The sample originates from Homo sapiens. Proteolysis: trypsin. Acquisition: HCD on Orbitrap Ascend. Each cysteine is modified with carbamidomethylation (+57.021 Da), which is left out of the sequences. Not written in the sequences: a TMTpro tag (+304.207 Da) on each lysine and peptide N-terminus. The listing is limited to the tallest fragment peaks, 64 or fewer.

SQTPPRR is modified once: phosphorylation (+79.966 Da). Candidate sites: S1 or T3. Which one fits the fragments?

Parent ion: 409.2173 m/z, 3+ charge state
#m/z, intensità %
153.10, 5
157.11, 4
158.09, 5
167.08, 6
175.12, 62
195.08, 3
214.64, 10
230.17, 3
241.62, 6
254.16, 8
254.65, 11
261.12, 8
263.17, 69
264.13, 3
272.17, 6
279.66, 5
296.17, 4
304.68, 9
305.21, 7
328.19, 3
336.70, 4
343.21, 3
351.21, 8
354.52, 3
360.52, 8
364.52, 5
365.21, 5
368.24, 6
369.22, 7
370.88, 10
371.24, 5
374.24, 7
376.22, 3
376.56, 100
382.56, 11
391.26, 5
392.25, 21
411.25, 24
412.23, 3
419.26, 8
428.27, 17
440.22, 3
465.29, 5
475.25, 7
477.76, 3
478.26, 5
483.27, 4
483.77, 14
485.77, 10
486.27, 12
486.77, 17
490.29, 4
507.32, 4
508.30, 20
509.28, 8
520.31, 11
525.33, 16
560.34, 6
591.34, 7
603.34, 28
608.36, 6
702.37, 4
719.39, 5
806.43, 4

ion(s): b1 at 392.25 and b2 at 520.31 | fits: T3 | does not fit: S1. It sits on T3: SQT(+79.97)PPRR.

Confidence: 99%
Annotation: y1-H2O (157.11); y1-NH3 (158.09); y1 (175.12); y3 2+ (214.64); internal PR (254.16); y4-NH3 2+ (254.65); y4 2+ (263.17); y5-H3PO4 2+ (304.68); tag ion (305.21); internal PPR (351.21); precursor-H3PO4 3+ (376.56); b1 (392.25); y3-NH3 (411.25); y3 (428.27); y4-NH3 (508.30); b2 (520.31); y4 (525.33); b3-H3PO4 (603.34); y5-H3PO4 (608.36)